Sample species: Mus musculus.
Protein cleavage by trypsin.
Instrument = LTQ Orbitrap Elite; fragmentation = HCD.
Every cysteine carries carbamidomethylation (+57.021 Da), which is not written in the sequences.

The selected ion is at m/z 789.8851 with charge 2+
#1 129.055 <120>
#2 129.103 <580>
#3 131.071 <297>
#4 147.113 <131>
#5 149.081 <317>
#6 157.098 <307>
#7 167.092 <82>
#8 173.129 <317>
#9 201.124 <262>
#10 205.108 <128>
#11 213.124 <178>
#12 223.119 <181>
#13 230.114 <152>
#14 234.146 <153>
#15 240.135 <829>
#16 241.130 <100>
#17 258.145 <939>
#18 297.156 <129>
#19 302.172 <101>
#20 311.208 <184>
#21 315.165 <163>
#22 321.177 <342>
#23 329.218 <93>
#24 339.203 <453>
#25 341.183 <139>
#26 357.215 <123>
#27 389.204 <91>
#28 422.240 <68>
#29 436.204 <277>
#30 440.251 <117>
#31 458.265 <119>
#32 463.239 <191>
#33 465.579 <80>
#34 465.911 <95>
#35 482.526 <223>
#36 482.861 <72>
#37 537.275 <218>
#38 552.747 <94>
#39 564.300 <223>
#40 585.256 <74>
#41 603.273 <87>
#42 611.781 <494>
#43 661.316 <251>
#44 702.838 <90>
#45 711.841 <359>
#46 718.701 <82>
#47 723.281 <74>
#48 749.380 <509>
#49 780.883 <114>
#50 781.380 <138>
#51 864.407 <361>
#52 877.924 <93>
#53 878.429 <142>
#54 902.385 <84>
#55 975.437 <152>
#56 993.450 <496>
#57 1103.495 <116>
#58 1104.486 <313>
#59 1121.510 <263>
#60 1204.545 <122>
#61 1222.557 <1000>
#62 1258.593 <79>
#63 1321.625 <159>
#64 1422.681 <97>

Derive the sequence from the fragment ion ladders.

For precursor m/z 789.8851 and charge 2+: neutral mass 1577.756 Da.

y series from the C-terminal end, starting value H2O + H+ (19.018):
y1 147.113: +128.095 = K
y2 234.146: +87.033 = S
y3 321.177: +87.031 = S
y4 436.204: +115.027 = D
y5 564.300: +128.096 = K
y7 749.380: +185.080 = tentatively A + N, or G + Q, order unknown
y8 864.407: +115.027 = D
y9 993.450: +129.043 = E
y10 1121.510: +128.060 = Q
y11 1222.557: +101.047 = T
y12 1321.625: +99.068 = V
y13 1422.681: +101.056 = T
Taking the last y ion from MH+ leaves 156.08 = tentatively R, or G + V, order unknown

We read the b series from the N-terminus, starting from a proton (1.007):
b? 157.098: +156.091 = tentatively R, or G + V, order unknown
b? 258.145: +101.047 = T
b? 357.215: +99.070 = V
b? 458.265: +101.050 = T
b? 1258.593: +800.328 = a stretch of undetermined residues
What is left from the last b ion to MH+ less water: 302.16 = a stretch of undetermined residues

These singly charged ions give only part of the sequence: [156.091 Da]TVTQED[185.080 Da]KDSSK.

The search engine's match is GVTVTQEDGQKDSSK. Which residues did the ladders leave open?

GV accounts for the 156.091 gap (calc. 156.090).
GQ accounts for the 185.080 gap (calc. 185.080).
The peptide's calculated mass is 1577.753 Da.

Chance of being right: 99%
Annotation: 147.113 is y1, 234.146 is y2, 321.177 is y3, 436.204 is y4, 564.300 is y5, 749.380 is y7, 864.407 is y8, 993.450 is y9, 1121.510 is y10, 1222.557 is y11, 611.781 is y11(2+), 1321.625 is y12, 661.316 is y12(2+), 1422.681 is y13, 711.841 is y13(2+), 157.098 is b2, 258.145 is b3, 357.215 is b4, 458.265 is b5, 1258.593 is b12, 975.437 is y9-H2O, 1103.495 is y10-H2O, 1104.486 is y10-NH3, 552.747 is y10-NH3(2+), 1204.545 is y11-H2O, 603.273 is y11-NH3(2+), 702.838 is y13-H2O(2+), 240.135 is b3-H2O, 339.203 is b4-H2O, 440.251 is b5-H2O, 129.103 is a2, 329.218 is a4, 780.883 is precursor-H2O(2+), 781.380 is precursor-NH3(2+), 173.129 is internal VT-CO, 201.124 is internal VT, 230.114 is internal TQ, 302.172 is internal TVT